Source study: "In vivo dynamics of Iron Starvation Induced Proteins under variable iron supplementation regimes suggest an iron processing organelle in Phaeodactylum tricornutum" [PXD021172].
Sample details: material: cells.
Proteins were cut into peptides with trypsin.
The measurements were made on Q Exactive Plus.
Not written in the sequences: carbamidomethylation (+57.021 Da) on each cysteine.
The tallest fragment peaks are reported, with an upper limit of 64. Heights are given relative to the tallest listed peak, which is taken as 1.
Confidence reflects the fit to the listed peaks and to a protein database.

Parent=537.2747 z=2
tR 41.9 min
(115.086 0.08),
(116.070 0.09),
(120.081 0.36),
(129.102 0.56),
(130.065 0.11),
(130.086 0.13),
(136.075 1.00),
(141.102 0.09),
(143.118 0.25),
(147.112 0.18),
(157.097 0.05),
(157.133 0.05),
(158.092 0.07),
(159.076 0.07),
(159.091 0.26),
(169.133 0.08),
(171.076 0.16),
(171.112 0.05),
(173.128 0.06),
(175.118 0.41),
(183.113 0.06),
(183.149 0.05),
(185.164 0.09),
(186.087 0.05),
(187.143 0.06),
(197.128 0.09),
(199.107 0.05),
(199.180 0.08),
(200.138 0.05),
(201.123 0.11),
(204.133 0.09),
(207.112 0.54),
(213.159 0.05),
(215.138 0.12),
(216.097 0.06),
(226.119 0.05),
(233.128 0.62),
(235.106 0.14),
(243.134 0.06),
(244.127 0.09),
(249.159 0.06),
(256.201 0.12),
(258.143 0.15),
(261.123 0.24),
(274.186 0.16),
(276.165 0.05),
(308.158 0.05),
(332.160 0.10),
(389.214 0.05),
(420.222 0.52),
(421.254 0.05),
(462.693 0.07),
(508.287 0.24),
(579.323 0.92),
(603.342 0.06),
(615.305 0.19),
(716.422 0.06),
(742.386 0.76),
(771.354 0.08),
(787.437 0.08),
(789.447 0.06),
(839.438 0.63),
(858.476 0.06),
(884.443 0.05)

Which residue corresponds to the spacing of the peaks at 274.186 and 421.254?
It works out to 147.068, which fits phenylalanine (F) (residue mass 147.068).

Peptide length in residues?
Its length is 9 residues.

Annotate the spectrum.
175.118 y(1) +R, 274.186 y(2) +V, 421.254 y(3) +F, 508.287 y(4) +S, 579.323 y(5) +A, 742.386 y(6) +Y, 839.438 y(7) +P, 420.222 y(7)^2, 235.106 b(2) +YA, 332.160 b(3) +P, 158.092 y(1)-NH3, 207.112 a(2), 159.076 internal AS, 233.128 internal PY-CO, 261.123 internal PY, 120.081 immonium F, 136.075 immonium Y

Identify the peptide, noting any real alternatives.
YAPYASFVR, probability 99%

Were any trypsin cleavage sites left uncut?
No missed sites.